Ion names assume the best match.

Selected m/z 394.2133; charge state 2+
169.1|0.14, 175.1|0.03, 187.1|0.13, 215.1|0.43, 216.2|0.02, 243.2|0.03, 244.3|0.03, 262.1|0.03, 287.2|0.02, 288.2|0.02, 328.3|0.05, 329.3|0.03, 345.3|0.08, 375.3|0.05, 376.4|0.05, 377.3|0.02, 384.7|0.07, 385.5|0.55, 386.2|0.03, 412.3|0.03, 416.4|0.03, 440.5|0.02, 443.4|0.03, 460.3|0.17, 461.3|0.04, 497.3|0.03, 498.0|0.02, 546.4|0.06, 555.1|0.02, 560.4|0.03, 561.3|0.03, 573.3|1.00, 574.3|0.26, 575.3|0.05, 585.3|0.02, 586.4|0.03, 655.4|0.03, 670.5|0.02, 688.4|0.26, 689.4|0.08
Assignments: y5 573.3, p-H2O(2+) 385.5, b2 215.1, y6 688.4, y5 13C 574.3, y4 460.3, a2 187.1, y6 13C 689.4, y3 345.3, y4 13C 461.3, y2 244.3, y6-H2O 670.5
Possible identities:
1) VDLDTPK, 98%
Formula: C34H58N8O13; Calculated monoisotopic mass: 786.4123 Da; Mass error: -0.4 ppm

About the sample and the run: Organisms in this study: Bathymodiolus thermophilus and Bathymodiolus azoricus. Sample details: material: gill tissue. The peptides come from proteins digested with trypsin. Fragments were measured at unit resolution, so match them within 0.5 m/z.